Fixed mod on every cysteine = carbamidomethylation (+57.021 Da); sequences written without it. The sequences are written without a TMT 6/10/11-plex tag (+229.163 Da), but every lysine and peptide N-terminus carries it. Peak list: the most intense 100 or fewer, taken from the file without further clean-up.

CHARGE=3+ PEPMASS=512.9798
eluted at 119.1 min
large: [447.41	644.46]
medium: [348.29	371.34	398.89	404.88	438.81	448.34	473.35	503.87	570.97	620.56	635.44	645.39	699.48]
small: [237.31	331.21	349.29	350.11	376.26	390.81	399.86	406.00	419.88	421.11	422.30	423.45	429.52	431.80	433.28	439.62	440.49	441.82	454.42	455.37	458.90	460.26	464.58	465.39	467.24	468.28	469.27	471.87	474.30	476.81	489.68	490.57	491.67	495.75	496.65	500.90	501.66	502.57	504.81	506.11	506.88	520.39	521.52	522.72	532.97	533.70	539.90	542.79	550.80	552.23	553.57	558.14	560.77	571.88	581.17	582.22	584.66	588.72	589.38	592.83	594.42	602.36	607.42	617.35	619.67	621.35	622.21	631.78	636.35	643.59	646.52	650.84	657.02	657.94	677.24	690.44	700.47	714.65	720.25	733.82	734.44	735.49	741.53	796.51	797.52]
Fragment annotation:
y1	376.26
y2	473.35
y4	699.48
y5	796.51
y5²⁺	398.89
y6²⁺	447.41
b4	644.46
b5	741.53
b5²⁺	371.34
y7-H2O²⁺	503.87
y2 iso1	474.30
b4 iso1	645.39
y4 iso1	700.47
y5 iso1	797.52
Best candidate: LGLMPPPEPK, very strong, 99%
PTMs: only the fixed ones
Elemental formula: C66[13C]8H123N13[15N]2O17S
Theoretical neutral mass: 1535.9151 Da
Intensity explained: 44%
Backbone bonds with an ion: 5 of 9
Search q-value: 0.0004
Taxon: Homo sapiens

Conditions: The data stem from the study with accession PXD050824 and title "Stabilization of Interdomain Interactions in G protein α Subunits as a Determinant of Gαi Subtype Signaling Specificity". This one is from Homo sapiens. On-bead tryptic digestion of proximity-labeled proteins, TMT 11-plex labeling, high-pH reversed-phase fractionation into eight fractions; nanoLC C18 50 cm, Orbitrap Fusion with multinotch SPS-MS3 quantitation. Protein digestion was performed with trypsin. Measured on Orbitrap Fusion (CID). Fragments were measured at unit resolution, so match them within 0.5 m/z.